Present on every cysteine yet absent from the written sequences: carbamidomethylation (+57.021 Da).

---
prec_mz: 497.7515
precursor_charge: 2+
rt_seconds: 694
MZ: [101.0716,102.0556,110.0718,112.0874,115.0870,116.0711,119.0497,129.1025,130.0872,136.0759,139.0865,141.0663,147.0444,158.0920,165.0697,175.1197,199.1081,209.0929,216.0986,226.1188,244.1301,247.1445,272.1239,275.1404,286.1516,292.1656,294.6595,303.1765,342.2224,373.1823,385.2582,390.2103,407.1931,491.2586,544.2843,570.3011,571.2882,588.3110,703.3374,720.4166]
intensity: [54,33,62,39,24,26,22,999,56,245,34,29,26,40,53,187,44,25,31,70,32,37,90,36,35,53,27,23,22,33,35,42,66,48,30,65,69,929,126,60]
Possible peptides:
1) YKDPTSQR, firm, 99%
Mods: none
Elemental formula: C42H67N13O15
Calculated monoisotopic mass: 993.4880 Da
Precursor error: +0.5 ppm
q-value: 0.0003
Protein match: Lethal (3) 80Fj, isoform A (l(3)80Fj, Q7PLL6)
Residues: 60-67
Neutral mass: 993.488 Da
Ion assignments:
* 101.07 = Imm-Q
* 112.09 = Imm-R-NH3
* 136.08 = Imm-Y
* 158.09 = y1-NH3
* 175.12 = y1
* 199.11 = PT internal
* 216.10 = SQ internal
* 244.13 = KD internal
* 275.14 = b2-NH3
* 286.15 = y2-NH3
* 292.17 = b2
* 294.66 = y5++
* 303.18 = y2
* 373.18 = y3-NH3
* 390.21 = y3
* 407.19 = b3
* 491.26 = y4
* 570.30 = y5-H2O
* 571.29 = y5-NH3
* 588.31 = y5
* 703.34 = y6

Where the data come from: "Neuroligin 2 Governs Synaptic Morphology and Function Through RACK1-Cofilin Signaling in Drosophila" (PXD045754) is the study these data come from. The sample was obtained from Drosophila melanogaster. Pull-down of protein complexes from Drosophila adult head lysates with GFP-Trap agarose or GST antibody plus Protein A/G agarose; trypsin digestion; LC-MS/MS on Q Exactive; searched against UniProt Drosophila proteins. Conditions of this sample: extract: affinity pull-down. The proteins were cleaved with trypsin. The mass spectrometer used was Q Exactive, with HCD as the fragmentation method.